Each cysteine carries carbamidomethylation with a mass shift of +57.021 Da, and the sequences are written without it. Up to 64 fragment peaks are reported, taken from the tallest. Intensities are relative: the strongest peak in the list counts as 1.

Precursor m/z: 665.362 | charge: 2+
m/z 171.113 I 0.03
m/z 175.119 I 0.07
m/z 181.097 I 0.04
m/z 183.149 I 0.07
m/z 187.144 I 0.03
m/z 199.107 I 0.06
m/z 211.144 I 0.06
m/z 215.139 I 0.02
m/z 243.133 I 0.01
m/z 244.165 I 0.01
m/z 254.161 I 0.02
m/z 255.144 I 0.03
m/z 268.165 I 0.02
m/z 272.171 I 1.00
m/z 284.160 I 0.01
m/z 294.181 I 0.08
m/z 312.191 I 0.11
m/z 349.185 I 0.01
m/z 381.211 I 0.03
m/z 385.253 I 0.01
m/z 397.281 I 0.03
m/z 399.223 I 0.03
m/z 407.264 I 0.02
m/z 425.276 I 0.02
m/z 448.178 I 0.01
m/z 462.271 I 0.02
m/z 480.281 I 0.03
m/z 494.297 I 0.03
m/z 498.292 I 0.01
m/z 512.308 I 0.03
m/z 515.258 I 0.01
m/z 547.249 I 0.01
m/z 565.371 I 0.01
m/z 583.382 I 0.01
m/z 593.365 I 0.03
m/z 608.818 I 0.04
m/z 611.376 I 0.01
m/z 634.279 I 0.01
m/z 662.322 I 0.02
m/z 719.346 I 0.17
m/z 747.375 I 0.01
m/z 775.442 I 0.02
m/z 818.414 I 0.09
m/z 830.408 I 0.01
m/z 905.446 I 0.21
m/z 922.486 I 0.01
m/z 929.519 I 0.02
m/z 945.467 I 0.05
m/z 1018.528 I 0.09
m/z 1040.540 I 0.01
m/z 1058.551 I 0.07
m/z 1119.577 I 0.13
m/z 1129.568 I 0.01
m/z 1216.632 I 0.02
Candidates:
  LPTLSVGFQDPR (99%)
Chemical formula: C60H96N16O18; Share of listed intensity explained: 89%; Cleavages seen: 10 of 11; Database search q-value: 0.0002; Order not fixed by the main ion series: Q9-D10
Annotated peaks:
- internal PT-CO, 171.113
- y1, 175.119
- internal PT-H2O, 181.097
- a2, 183.149
- internal TL-CO, 187.144
- internal PT, 199.107
- b2, 211.144
- internal TL, 215.139
- y2-H2O, 254.161
- y2-NH3, 255.144
- y2, 272.171
- b3-H2O, 294.181
- b3, 312.191
- a4, 397.281
- internal PTLS, 399.223
- b4-H2O, 407.264
- b4, 425.276
- internal GFQD, 448.178
- b5-H2O, 494.297
- internal PTLSV, 498.292
- b5, 512.308
- y4, 515.258
- a6, 583.382
- b6-H2O, 593.365
- y11 2+, 608.818
- b6, 611.376
- y5, 662.322
- y6, 719.346
- y7, 818.414
- y8, 905.446
- y9, 1018.528
- b10-H2O, 1040.540
- b10, 1058.551
- y10, 1119.577
- y11, 1216.632

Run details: Derived from Aquifex aeolicus. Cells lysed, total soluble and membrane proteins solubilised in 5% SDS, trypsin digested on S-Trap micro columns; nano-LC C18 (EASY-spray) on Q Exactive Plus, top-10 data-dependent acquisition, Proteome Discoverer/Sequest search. Experimental condition: strain: VF5; material: cells; medium: SME mineral medium with thiosulfate under H2/CO2; time: late exponential phase; extract: total protein extract (5% SDS), S-Trap digestion. Protease for the digest: trypsin. Peptide fragmentation: HCD.